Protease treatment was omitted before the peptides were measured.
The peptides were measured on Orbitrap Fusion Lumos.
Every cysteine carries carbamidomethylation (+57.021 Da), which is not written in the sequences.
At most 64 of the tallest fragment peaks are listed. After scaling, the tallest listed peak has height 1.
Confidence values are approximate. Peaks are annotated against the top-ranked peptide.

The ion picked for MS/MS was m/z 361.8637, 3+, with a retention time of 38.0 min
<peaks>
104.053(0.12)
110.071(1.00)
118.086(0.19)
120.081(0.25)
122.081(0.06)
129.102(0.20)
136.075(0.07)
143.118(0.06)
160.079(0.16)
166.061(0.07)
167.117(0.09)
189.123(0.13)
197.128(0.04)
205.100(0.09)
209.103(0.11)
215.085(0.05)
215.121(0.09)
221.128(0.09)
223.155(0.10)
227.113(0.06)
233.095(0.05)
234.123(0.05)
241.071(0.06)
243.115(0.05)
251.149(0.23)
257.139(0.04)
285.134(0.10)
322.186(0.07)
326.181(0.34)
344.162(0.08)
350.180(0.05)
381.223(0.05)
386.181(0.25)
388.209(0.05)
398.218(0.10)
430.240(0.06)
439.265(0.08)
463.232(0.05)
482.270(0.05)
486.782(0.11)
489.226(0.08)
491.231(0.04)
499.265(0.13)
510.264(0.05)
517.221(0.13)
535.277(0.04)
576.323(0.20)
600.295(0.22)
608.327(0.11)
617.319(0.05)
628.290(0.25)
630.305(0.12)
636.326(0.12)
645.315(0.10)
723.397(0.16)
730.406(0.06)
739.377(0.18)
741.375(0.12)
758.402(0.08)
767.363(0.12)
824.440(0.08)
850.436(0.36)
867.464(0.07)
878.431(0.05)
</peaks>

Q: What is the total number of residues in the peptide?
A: 9 amino acid residues.

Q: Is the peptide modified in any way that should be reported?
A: No modifications to list.

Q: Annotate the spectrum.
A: Imm-M (104.053), Imm-H (110.071), y1 (118.086), Imm-F (120.081), y2 (189.123), internal MT-CO (205.100), internal HA (209.103), internal MT-H2O (215.085), internal HI-CO (223.155), internal MT (233.095), b2-NH3 (243.115), internal HI (251.149), internal FH-CO (257.139), internal FH (285.134), internal IHA (322.186), y3 (326.181), b3-NH3 (344.162), internal TFH (386.181), internal HIH (388.209), internal FHI (398.218), y4 (439.265), b4-NH3 (491.231), internal TFHI (499.265), internal MTFH (517.221), internal FHIH (535.277), y5 (576.323), a5 (617.319), b5-NH3 (628.290), b5 (645.315), y6 (723.397), a6 (730.406), b6-NH3 (741.375), b6 (758.402), y7 (824.440), b7-NH3 (878.431)

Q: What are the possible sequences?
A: KMTFHIHAV
Match confidence: 0.99

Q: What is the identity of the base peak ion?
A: m/z 110.071 is due to Imm-H, that is, the immonium ion of histidine.

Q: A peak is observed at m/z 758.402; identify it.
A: m/z 758.402: b6, the first 6 residues (KMTFHI), charge 1+.